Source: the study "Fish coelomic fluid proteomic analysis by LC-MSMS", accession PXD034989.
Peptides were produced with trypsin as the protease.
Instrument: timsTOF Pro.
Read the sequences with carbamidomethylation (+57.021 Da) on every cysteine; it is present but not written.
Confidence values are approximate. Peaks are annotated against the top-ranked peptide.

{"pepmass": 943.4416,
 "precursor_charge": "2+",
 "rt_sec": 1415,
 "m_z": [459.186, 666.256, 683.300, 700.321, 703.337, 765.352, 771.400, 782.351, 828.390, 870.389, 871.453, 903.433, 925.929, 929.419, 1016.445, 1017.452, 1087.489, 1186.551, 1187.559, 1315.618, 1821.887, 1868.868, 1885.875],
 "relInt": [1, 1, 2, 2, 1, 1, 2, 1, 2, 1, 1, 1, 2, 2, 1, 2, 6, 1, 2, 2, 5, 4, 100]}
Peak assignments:
m/z 782.351: y6
m/z 929.419: y7
m/z 1016.445: y8
m/z 1087.489: y9
m/z 1186.551: y10
m/z 828.390: y14 2+
m/z 459.186: b4
m/z 700.321: b6
m/z 870.389: b15 2+
m/z 683.300: b6-NH3
m/z 1187.559: b11-H2O
m/z 1885.875: p
Possible peptides:
  TENNLQVASFTYSHM(ox)K: 90%
Modifications: oxidation on M15
Monoisotopic mass: 1884.8676 Da
Intensity explained: 85%
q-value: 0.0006
Order not fixed by the main ion series: T1-E2, L5-Q6, T11-M15